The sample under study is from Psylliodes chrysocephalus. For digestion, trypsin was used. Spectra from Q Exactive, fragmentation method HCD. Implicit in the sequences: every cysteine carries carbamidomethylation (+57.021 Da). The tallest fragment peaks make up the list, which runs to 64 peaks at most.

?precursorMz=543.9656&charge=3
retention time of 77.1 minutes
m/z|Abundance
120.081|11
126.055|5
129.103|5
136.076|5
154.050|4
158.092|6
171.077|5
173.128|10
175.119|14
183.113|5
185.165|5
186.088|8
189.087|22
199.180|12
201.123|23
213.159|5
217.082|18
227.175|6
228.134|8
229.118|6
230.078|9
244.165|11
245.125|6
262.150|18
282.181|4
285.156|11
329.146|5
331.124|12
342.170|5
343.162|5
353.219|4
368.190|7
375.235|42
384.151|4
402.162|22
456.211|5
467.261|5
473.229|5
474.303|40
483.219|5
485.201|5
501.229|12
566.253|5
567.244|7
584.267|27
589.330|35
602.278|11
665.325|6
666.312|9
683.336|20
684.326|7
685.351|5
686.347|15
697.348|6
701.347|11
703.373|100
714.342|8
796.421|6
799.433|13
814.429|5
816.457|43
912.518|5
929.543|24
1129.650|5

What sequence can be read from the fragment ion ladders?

At charge 3+, a precursor m/z of 543.9656 gives a neutral mass of 1628.875 Da.

Stepping through the y ions from the C-terminus, beginning from water plus a proton (19.018):
y1 175.119: +156.101 = R
y2 262.150: +87.031 = S
y3 375.235: +113.085 = L/I
y4 474.303: +99.068 = V
y5 589.330: +115.027 = D
y6 703.373: +114.043 = N
y7 816.457: +113.084 = L/I
y8 929.543: +113.086 = L/I
y10 1129.650: +200.107 = perhaps L/I + S, or T + V (order unknown)
From the last y ion to the intact peptide (MH+): 500.23 = an open gap

b ladder, starting at 1.007 for a proton, read from the N-terminus:
b2 217.082: +216.075 = perhaps D + T, or E + S (order unknown)
b3 331.124: +114.042 = N
b4 402.162: +71.038 = A
b5 501.229: +99.067 = V
b6 602.278: +101.049 = T
b7 701.347: +99.069 = V
b8 814.429: +113.082 = L/I

From these steps alone: {216.075}NAVTVLLNDVLSR. Leu and Ile weigh the same, so both are written L.

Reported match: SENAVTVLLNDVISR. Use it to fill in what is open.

The gap of 216.075 is SE, calculated 216.075.
The peptide's calculated mass is 1628.873 Da.

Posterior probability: 0.99
Peak assignments:
mz,ion
703.373,y6
816.457,y7
375.235,y3
474.303,y4
589.330,y5
584.267,b6-H2O
929.543,y8
201.123,internal VT
189.087,a2
402.162,b4
683.336,b7-H2O
217.082,b2
262.150,y2
686.347,y6-NH3
175.119,y1
799.433,y7-NH3
501.229,b5
199.180,internal LL-CO
331.124,b3
602.278,b6
701.347,b7
285.156,internal NAV
173.128,internal VT-CO
230.078,internal ND
186.088,internal NA
228.134,internal LN
684.326,b7-NH3
158.092,y1-NH3
227.175,internal LL
245.125,y2-NH3
796.421,b8-H2O
343.162,internal LND
814.429,b8
183.113,internal VT-H2O
1129.650,y10
185.165,internal VL-CO
213.159,internal VL
912.518,y8-NH3
329.146,internal NDV
483.219,b5-H2O
384.151,b4-H2O